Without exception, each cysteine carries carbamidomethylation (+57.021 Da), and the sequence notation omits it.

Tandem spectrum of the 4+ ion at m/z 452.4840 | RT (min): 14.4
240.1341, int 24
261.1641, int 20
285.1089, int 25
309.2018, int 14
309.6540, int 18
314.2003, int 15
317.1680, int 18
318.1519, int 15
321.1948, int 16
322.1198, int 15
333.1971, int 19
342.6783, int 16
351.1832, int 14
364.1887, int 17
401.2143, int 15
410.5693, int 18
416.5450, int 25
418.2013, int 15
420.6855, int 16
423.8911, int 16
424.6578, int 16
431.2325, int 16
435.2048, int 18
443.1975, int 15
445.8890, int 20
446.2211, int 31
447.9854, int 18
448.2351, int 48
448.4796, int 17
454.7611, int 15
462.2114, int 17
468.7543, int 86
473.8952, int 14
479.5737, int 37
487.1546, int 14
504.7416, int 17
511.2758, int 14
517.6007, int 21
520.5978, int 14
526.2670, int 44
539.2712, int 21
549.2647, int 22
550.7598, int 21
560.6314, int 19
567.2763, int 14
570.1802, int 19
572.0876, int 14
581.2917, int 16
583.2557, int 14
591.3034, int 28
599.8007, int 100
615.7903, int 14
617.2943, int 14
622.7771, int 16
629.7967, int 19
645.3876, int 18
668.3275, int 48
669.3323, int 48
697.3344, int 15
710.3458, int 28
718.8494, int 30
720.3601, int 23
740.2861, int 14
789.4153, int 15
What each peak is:
401.2143 → y3 +PER
468.7543 → y7^2
526.2670 → y8^2 +D
351.1832 → y8^3
599.8007 → y9^2 +F
668.3275 → y10^2 +H
445.8890 → y10^3
718.8494 → y11^2 +T
479.5737 → y11^3
504.7416 → b8^2
710.3458 → y11-NH3^2
240.1341 → b2-H2O
447.9854 → prec-H2O^4
448.2351 → prec-NH3^4
446.2211 → y10^3+i
Assignment: EKITHFDHERIPER (prob. 99%)
Calculated mass: 1805.9173 Da; Matched intensity: 39%; Cleavages seen: 7 of 13; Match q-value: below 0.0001

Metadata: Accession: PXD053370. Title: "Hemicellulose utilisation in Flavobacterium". The sample originates from Flavobacterium sp. F52. The sample: strain: DSM2064 (UW101); material: whole cells; medium: minimal A medium with glucose. The sample was digested using trypsin. Recorded on Orbitrap Fusion.